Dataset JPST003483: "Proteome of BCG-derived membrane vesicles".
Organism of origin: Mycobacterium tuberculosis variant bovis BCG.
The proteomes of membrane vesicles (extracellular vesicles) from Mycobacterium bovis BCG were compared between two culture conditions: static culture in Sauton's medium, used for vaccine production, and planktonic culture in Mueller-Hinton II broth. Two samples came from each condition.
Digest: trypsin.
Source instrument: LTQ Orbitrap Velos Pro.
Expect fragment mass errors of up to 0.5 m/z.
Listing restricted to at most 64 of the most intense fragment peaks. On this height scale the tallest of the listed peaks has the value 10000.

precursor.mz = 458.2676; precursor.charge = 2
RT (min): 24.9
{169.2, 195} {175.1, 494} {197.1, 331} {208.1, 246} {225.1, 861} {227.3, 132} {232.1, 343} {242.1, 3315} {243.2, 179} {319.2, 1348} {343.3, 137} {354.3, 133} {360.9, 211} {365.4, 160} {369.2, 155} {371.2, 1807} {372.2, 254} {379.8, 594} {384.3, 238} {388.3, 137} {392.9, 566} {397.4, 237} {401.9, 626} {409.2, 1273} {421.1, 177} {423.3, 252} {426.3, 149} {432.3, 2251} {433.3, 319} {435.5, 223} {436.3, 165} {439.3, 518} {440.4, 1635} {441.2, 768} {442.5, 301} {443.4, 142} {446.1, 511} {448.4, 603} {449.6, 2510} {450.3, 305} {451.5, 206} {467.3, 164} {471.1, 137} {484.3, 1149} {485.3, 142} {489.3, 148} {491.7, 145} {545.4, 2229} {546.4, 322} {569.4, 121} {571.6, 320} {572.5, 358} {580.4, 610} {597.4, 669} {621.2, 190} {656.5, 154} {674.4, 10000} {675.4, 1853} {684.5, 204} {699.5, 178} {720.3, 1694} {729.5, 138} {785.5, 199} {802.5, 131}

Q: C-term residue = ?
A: Arginine (R)

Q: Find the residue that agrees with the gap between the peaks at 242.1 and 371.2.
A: Between the peaks lies a gap of 129.1, matching glutamate (E), for which the residue mass is 129.0.

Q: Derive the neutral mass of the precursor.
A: Mass (neutral) 914.521 Da, computed as (m/z − 1.00728) × 2.

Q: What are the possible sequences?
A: LQEIISGR (prob. 99%)

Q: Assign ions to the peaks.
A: y6 674.4, b2 242.1, y4 432.3, y5 545.4, y6 13C 675.4, b3 371.2, y3 319.2, b4 484.3, b2-17 225.1, b5 597.4, y7(2+) 401.9, y1 175.1, y2 232.1, y5 13C 546.4, y4 13C 433.3, b3 13C 372.2, b6 684.5, b4 13C 485.3

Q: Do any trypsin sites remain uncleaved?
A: None.

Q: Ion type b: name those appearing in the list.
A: b2, b3, b4, b5 and b6.

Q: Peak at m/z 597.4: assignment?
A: m/z 597.4 is labelled b5, which refers to the first 5 residues (LQEII), charge 1+.

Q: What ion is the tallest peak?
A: The peak at m/z 674.4 comes from y6, that is, the last 6 residues (EIISGR), charge 1+.